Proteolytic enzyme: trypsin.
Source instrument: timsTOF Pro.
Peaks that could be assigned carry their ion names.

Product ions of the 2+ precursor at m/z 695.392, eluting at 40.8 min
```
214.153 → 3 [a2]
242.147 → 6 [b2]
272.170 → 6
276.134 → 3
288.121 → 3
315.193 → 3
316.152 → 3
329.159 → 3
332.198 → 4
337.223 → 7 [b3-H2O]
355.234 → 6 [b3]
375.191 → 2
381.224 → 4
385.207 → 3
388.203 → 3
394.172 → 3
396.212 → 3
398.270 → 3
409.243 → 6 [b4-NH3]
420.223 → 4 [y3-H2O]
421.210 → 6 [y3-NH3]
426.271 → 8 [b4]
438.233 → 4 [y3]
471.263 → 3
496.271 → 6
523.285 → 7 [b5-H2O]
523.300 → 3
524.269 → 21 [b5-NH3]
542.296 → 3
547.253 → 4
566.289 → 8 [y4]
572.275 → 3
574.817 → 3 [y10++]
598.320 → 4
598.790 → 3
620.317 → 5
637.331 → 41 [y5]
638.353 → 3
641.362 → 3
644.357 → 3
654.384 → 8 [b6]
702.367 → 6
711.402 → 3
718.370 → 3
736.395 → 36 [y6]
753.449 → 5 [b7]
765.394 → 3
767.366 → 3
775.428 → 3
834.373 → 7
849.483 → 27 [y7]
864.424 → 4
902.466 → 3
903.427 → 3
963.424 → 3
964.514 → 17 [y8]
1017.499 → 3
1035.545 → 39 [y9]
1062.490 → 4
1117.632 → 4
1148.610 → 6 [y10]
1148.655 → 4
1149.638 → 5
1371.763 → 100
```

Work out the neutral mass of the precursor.
1388.769 Da [(m/z − 1.00728) × 2].

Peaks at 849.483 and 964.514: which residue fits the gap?
The separation is 115.031, consistent with aspartate (D) at residue mass 115.027.

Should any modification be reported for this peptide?
No, there is none to report.

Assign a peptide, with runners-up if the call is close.
1. QLIADLVAQQYK [0.99]

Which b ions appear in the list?
b2, b3, b4, b6 and b7.

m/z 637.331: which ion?
m/z 637.331 is assigned as y5, that is, the last 5 residues (AQQYK), charge 1+.

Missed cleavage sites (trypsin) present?
No.

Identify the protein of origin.
UvrABC system protein B (uvrB, A0A0H3CCA9), residues 213 to 224.